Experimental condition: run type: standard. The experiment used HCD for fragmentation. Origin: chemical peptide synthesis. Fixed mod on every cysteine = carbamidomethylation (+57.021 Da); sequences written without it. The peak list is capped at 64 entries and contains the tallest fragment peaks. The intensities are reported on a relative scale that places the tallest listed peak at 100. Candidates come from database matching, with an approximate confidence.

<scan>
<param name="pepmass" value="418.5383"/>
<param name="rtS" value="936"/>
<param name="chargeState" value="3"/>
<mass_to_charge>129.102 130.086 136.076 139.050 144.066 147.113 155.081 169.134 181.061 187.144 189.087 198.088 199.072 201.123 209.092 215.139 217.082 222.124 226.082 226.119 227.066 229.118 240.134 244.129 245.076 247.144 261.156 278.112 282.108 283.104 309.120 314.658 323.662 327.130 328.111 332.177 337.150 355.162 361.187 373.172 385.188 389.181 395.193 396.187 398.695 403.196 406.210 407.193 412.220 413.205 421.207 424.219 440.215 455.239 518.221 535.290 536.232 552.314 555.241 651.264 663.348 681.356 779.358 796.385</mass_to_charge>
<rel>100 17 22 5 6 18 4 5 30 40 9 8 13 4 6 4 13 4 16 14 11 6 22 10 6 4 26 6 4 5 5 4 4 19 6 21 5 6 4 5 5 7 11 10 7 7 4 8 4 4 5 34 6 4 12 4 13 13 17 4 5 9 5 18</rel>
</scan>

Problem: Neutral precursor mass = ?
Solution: 1252.593 Da; that is (m/z − 1.00728) times 3.

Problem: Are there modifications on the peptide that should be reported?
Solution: Nope.

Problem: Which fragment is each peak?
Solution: {"147.113": "y1 +K", "261.156": "y2 +N", "424.219": "y3 +Y", "552.314": "y4 +K", "681.356": "y5 +E", "796.385": "y6 +D", "398.695": "y6²⁺", "455.239": "y7²⁺ +L", "129.102": "y1-H2O", "130.086": "y1-NH3", "244.129": "y2-NH3", "406.210": "y3-H2O", "407.193": "y3-NH3", "535.290": "y4-NH3", "663.348": "y5-H2O", "332.177": "y5-H2O²⁺", "779.358": "y6-NH3", "226.082": "b2-H2O", "227.066": "b2-NH3", "327.130": "b3-H2O", "328.111": "b3-NH3", "440.215": "b4-H2O", "555.241": "b5-H2O", "187.144": "internal TL-CO", "189.087": "internal DT-CO", "199.072": "internal DT-H2O", "201.123": "internal LD-CO", "215.139": "internal TL", "217.082": "internal DT", "229.118": "internal LD", "245.076": "internal DE", "278.112": "internal YN", "355.162": "internal DEK-H2O", "373.172": "internal DEK", "403.196": "internal EKY-H2O", "421.207": "internal EKY", "536.232": "internal DEKY", "136.076": "Y immonium"}

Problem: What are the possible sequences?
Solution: QDTLDEKYNK
Confidence: confident, 99%